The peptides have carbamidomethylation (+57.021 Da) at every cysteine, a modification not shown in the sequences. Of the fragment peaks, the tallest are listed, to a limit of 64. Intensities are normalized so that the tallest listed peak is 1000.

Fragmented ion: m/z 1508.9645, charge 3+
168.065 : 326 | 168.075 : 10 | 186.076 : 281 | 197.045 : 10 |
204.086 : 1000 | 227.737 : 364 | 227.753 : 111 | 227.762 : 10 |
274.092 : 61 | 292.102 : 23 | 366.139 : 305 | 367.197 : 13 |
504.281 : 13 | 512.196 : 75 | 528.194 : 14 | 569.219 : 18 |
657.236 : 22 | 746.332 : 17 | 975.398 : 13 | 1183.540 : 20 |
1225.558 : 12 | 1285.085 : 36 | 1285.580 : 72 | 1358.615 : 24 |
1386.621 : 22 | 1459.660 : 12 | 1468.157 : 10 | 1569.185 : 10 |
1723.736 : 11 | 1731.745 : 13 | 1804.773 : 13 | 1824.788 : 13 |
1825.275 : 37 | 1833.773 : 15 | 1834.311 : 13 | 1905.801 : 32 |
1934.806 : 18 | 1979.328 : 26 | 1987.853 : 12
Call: FKLDWLGNCSGLNDESYGYK carrying about 2159 Da of N-glycan of unsettled composition
Certainty: fairly confident, 90%
Marked peaks: ox HexNAc-2H2O 168.07; ox HexNAc-H2O 186.08; ox HexNAc 204.09; ox HexHexNAc 366.14; y3 367.20; b4 504.28; ox HexHexNAcFuc 512.20; ox Hex2HexNAc 528.19; y6 746.33; y8 975.40; Y0^2 1183.54; Y1^2 1285.09; Y1^2 iso1 1285.58; Y2^2 1386.62; Y2+Fuc^2 1459.66; b15-H2O 1731.75

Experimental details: Digest: trypsin. How were the ions fragmented? By HCD.